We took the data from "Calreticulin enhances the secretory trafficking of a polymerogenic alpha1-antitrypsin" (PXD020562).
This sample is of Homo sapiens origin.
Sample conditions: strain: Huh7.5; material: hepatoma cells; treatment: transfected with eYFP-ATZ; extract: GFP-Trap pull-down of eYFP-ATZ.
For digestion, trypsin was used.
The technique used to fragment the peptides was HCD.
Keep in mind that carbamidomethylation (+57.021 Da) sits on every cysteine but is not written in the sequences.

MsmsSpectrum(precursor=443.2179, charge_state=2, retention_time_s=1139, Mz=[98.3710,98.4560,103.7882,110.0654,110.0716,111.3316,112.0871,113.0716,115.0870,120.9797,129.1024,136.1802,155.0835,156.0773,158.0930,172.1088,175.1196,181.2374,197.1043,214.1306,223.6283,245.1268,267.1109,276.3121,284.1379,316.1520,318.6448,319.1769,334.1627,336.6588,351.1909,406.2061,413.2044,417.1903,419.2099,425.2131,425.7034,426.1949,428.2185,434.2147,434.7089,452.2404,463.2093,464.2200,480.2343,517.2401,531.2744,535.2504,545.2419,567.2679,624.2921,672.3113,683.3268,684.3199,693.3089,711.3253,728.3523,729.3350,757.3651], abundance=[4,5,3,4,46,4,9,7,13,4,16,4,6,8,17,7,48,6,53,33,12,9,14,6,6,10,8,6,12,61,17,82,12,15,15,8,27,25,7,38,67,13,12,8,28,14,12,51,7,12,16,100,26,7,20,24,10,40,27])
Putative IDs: {"GRHESGSR": "99%"}
Modified residues: none
Chemical formula: C33H56N16O13
Calculated monoisotopic mass: 884.4213 Da
Precursor mass error: -0.0 ppm
Matched intensity: 71%
Bonds covered: 6 of 7
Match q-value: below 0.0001
Source protein: Hornerin (HRNR, Q86YZ3)
Protein positions: 546-553
Order taken from the database: G1-R2
Ions assigned: {"H immonium": 110.0716, "R-NH3 immonium": 112.0871, "y1-NH3": 158.0930, "y1": 175.1196, "b2-NH3": 197.1043, "b2": 214.1306, "y2-NH3": 245.1268, "internal-HE": 267.1109, "b5 2+": 284.1379, "y3": 319.1769, "b3-NH3": 334.1627, "y6 2+": 336.6588, "b3": 351.1909, "y4": 406.2061, "parent-H2O 2+": 434.2147, "parent-NH3 2+": 434.7089, "a4": 452.2404, "b4-NH3": 463.2093, "b4": 480.2343, "y5-H2O": 517.2401, "y5": 535.2504, "b5": 567.2679, "b6": 624.2921, "y6": 672.3113, "a7": 683.3268, "b7-H2O": 693.3089, "b7": 711.3253}